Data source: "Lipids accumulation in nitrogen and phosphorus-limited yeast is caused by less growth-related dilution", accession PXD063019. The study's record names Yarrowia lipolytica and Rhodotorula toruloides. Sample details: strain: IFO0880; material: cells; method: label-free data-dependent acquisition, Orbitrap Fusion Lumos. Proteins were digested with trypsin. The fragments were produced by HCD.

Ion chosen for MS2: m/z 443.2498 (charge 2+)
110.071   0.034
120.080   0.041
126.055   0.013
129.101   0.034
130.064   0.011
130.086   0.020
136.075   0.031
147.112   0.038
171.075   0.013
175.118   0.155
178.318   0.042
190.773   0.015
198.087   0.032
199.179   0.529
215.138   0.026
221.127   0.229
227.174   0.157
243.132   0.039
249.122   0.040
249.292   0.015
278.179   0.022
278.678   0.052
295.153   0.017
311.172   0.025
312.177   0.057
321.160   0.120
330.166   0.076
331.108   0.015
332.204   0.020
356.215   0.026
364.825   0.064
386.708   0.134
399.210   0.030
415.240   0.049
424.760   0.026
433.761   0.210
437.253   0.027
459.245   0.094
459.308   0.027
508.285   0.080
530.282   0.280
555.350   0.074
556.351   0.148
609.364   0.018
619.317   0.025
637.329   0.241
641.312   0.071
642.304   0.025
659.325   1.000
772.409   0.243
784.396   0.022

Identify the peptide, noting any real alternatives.
LLQ(deam)AFHR (confidence 99%)

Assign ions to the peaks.
y1 (175.118), y2 (312.177), y3 (459.245), y4 (530.282), y5 (659.325), y5++ (330.166), y6 (772.409), y6++ (386.708), b2 (227.174), b3 (356.215), y2-NH3 (295.153), y5-NH3 (642.304), a2 (199.179), int. LQ(deam)-CO (215.138), int. LQ(deam) (243.132), imm. H (110.071), imm. F (120.080)